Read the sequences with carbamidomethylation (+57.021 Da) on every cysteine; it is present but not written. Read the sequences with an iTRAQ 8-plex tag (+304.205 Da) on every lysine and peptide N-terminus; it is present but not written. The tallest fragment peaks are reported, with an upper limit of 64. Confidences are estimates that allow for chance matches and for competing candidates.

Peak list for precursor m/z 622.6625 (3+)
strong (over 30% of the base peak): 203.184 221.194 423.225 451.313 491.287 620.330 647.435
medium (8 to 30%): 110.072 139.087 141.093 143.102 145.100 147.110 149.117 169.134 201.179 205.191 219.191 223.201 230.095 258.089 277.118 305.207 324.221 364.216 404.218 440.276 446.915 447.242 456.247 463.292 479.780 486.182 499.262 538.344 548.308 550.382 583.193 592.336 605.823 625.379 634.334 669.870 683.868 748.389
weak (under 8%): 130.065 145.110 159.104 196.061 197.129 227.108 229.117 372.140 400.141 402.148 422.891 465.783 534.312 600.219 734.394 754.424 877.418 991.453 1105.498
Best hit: WEPCNNNPVK
Certainty: 99%
Close rivals: nothing close
Modifications: only the fixed ones
Elemental formula: C68[13C]14H128N22[15N]2O23S
Precursor mass error: -3.1 ppm
Matched intensity: 34%
Backbone bonds with an ion: 8 of 9
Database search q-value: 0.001
Order not shown by the fragments: P3-C4
Assignments: y3^2+ = 324.221; y1 = 451.313; a1 = 463.292; b1 = 491.287; y2 = 550.382; a2 = 592.336; internal PCNNN = 600.219; b2 = 620.330; y3 = 647.435; b4 = 877.418; b5 = 991.453; b6 = 1105.498

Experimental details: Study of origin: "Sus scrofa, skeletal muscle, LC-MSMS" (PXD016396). The specimen is from Sus scrofa domesticus. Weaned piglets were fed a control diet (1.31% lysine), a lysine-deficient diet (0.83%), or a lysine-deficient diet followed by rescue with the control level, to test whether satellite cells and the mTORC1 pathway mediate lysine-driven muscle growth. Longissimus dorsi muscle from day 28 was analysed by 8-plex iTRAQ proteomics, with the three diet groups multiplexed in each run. Muscle lysed in SDS/urea buffer with PMSF, reduced with TCEP, alkylated with iodoacetamide, trypsin digested, iTRAQ 8-plex labelled, pooled and fractionated; nano-LC-MS/MS on an Orbitrap instrument. Recorded for this sample: run type: fraction series; strain: Duroc x Landrace x Large White crossbred; material: longissimus dorsi skeletal muscle; multiplexed diets: control (1.31% lysine), lysine deficiency (0.83% lysine), lysine rescue, pooled reference; fraction: 12. Proteolytic enzyme: trypsin. Precursors were fragmented using HCD; instrument: Orbitrap Fusion.